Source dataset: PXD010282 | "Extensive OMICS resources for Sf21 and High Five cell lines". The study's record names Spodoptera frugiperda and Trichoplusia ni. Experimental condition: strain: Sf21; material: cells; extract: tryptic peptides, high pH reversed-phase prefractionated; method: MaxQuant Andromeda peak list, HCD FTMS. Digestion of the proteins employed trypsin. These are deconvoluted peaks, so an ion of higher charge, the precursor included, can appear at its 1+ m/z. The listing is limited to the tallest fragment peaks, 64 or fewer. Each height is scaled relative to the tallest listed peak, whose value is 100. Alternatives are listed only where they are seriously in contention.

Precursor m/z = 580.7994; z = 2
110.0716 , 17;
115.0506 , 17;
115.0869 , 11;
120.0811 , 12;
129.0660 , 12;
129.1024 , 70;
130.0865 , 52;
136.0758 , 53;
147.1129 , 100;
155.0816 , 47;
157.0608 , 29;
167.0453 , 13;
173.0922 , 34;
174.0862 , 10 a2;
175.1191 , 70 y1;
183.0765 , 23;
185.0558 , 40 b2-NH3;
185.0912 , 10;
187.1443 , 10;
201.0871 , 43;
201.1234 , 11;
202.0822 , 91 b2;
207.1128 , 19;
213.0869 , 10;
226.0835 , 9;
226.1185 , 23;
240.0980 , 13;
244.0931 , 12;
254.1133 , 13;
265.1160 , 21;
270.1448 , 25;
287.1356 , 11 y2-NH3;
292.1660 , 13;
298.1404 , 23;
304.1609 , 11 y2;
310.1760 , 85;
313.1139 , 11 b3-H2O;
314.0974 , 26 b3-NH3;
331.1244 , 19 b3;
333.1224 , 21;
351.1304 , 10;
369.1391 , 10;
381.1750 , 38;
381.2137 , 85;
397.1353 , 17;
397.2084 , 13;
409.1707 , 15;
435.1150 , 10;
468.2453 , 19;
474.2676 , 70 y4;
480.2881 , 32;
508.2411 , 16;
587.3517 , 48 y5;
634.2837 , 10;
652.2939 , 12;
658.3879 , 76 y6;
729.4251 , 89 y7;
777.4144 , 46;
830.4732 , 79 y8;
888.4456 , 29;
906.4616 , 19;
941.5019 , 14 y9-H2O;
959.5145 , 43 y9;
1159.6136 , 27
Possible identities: {"SNETAALGIER": "confident"}
PTMs: none; Elemental formula: C47H81N15O19; Calculated monoisotopic mass: 1159.5833 Da; Precursor mass error: +0.8 ppm; Backbone bonds with an ion: 8 of 10; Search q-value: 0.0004; Species: Spodoptera frugiperda; Order taken from the database: S1-N2, G8-I9